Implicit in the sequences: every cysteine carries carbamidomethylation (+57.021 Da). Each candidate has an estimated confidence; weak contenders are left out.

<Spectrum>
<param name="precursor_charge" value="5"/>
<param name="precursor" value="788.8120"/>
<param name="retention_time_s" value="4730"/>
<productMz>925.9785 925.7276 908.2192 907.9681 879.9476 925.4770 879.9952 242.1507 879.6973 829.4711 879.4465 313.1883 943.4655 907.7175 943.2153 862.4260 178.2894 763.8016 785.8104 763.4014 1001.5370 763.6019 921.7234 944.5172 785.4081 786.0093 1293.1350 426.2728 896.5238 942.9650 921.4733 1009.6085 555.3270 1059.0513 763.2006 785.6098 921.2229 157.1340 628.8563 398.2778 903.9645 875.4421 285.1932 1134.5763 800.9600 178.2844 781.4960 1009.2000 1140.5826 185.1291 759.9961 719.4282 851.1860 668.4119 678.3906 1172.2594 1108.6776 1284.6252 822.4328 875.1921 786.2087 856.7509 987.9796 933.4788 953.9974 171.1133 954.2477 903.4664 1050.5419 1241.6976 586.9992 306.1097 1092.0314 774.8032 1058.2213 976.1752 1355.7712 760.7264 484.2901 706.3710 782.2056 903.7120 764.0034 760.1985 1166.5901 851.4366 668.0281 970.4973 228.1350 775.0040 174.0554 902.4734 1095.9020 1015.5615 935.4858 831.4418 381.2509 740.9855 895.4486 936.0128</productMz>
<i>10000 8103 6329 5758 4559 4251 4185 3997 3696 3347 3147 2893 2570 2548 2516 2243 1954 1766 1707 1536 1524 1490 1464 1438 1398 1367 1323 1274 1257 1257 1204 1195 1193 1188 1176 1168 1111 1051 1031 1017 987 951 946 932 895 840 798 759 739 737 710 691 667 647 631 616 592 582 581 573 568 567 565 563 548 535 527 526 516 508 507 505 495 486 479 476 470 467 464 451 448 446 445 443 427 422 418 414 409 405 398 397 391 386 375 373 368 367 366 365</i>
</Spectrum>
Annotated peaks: y4 = 484.2901, y5 +A = 555.3270, y6 +I = 668.4119, y7 +L = 781.4960, y8 +D = 896.5238, y9 +L = 1009.6085, y10 +V = 1108.6776, y13²⁺ +SNK = 719.4282, y14²⁺ +Y = 800.9600, y15²⁺ +G = 829.4711, y16²⁺ +T = 879.9952, y16³⁺ = 586.9992, y17²⁺ +E = 944.5172, y18²⁺ +N = 1001.5370, y18³⁺ = 668.0281, y19²⁺ +D = 1059.0513, y19³⁺ = 706.3710, y20²⁺ +Y = 1140.5826, y20³⁺ = 760.7264, y22²⁺ +SW(+31.99) = 1293.1350, y22³⁺ = 862.4260, y23³⁺ +V = 895.4486, y28³⁺ = 1095.9020, y30³⁺ +ND = 1172.2594, y33⁵⁺ +IAL = 763.2006, b3 +AGI = 242.1507, b4 +A = 313.1883, b5 +L = 426.2728, b12²⁺ = 628.8563, b13 +V = 1355.7712, b13²⁺ = 678.3906, y19-NH3²⁺ = 1050.5419, y22-NH3²⁺ = 1284.6252, b15-NH3²⁺ = 822.4328, b16-H2O²⁺ = 903.4664, b16-NH3²⁺ = 903.9645, a4 = 285.1932, a5 = 398.2778, prec-NH3⁵⁺ = 785.4081, y33⁵⁺ M+1 = 763.4014, y33⁵⁺ M+2 = 763.6019, y33⁵⁺ M+3 = 763.8016, prec-NH3⁵⁺ M+1 = 785.6098, prec-NH3⁵⁺ M+2 = 785.8104, prec-NH3⁵⁺ M+3 = 786.0093
Peptide call: AGIALNDNFVKLVSW(+31.99)YDNETGYSNKVLDLIAHISK (fairly high)
Monoisotopic mass: 3939.0054 Da; Protein: Glyceraldehyde-3-phosphate dehydrogenase A (gapA, P0A9B4); Location: 297-331; Residues the ladder does not order: A1-G2, N6-D7, N8-L12, S14-W15, S23-K25, H32-K35

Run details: In terms of species, the sample is from Escherichia coli. The protein sample was treated with trypsin for digestion. Instrument = Orbitrap Fusion Lumos; fragmentation = HCD.